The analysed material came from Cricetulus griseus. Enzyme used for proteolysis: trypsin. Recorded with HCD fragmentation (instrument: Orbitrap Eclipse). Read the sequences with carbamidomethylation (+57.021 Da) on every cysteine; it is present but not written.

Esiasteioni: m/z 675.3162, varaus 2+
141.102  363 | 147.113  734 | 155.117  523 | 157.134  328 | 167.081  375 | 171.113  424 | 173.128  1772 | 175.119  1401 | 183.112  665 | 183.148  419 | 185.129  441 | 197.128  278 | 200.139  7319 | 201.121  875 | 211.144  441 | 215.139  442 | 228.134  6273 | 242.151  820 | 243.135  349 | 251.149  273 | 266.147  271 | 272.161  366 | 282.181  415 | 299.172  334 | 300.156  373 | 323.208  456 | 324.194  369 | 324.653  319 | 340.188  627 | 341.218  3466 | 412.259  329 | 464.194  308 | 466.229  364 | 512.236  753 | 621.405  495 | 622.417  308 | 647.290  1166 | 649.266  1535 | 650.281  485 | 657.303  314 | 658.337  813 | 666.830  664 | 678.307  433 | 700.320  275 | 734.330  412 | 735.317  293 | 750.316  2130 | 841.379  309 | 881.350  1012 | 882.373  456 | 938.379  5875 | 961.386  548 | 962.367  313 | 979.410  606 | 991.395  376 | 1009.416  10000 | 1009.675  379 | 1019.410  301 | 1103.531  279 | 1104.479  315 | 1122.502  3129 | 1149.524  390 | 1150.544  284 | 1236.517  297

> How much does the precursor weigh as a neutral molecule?
With 1.00728 as the proton mass, (m/z − 1.00728) × 2 = 1348.618 Da.

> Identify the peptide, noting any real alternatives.
NLIAGMTGQCER (almost certain)

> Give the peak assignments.
157.13 internal IA-CO, 175.12 y1, 185.13 internal IA, 200.14 a2, 228.13 b2, 242.15 internal IAG, 323.21 b3-H2O, 324.19 b3-NH3, 341.22 b3, 412.26 b4, 464.19 y3, 649.27 y5, 750.32 y6, 881.35 y7, 938.38 y8, 991.40 y9-H2O, 1009.42 y9, 1104.48 y10-H2O, 1122.50 y10

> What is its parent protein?
long-chain-fatty-acid--CoA ligase (LOC100772169, A0A8C2M8S7), residues 294 to 305 (other genes whose proteins hold it: 1).

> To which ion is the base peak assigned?
That peak, m/z 1009.416, is y9: the last 9 residues (AGMTGQCER), charge 1+.

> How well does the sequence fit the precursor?
The deviation from the calculated m/z of 675.3187 is -3.6 ppm.

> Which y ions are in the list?
y1, y3, y5, y6, y7, y8, y9 and y10.